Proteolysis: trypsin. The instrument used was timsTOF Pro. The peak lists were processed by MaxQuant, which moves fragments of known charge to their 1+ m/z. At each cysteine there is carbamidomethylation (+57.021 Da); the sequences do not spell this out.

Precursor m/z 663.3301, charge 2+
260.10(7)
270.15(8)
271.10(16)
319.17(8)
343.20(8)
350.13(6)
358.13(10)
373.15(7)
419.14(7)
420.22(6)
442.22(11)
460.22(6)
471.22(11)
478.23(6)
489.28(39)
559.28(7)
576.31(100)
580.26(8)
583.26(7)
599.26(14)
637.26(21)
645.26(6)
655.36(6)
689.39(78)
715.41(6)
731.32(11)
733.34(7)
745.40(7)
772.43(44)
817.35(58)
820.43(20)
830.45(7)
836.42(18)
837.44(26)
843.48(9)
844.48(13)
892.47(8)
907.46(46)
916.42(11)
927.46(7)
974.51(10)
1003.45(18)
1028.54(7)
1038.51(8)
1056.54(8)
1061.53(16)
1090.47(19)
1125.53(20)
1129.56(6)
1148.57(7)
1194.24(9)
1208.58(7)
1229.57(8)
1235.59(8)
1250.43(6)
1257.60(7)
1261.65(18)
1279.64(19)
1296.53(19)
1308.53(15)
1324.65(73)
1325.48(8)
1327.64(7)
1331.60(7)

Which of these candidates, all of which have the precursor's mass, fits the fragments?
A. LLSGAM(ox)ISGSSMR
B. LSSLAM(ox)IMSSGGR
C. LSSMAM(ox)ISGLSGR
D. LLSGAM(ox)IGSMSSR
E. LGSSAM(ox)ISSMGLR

C, sequence LSSMAM(ox)ISGLSGR. In terms of matched b and y ions, the counts are 1 for A, 2 for B, 9 for C, 1 for D and 0 for E.

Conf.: 0.99
Assigned peaks: y3 at 319.17, y5 at 489.28, y6-NH3 at 559.28, y6 at 576.31, b6 at 637.26, y7 at 689.39, y8-CH4SO at 772.43, y8 at 836.42, y9 at 907.46, y10-CH4SO at 974.51, y10 at 1038.51, y11-CH4SO at 1061.53, y11 at 1125.53, y12-CH4SO at 1148.57